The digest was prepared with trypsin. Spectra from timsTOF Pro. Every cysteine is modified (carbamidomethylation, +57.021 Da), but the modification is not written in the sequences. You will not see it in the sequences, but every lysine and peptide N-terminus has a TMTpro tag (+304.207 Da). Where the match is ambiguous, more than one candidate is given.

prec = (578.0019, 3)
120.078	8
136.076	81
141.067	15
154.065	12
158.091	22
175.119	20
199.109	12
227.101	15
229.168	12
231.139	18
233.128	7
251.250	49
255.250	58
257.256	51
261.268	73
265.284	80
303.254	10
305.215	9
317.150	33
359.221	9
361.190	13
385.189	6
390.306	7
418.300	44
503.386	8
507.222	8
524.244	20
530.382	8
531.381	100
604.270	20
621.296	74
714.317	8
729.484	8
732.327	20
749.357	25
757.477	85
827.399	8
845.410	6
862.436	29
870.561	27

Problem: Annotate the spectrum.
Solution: Y immonium at 136.076; y1-NH3 at 158.091; y1 at 175.119; internal-PE-CO at 199.109; internal-PE at 227.101; tag ion at 305.215; a1 at 390.306; b1 at 418.300; a2 at 503.386; y4-NH3 at 507.222; y4 at 524.244; b2 at 531.381; y5-NH3 at 604.270; y5 at 621.296; a4 at 729.484; y6-NH3 at 732.327; y6 at 749.357; b4 at 757.477; y7-NH3 at 845.410; y7 at 862.436; b5 at 870.561

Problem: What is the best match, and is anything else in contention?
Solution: LLPELLQPYGER (near certain, 99%)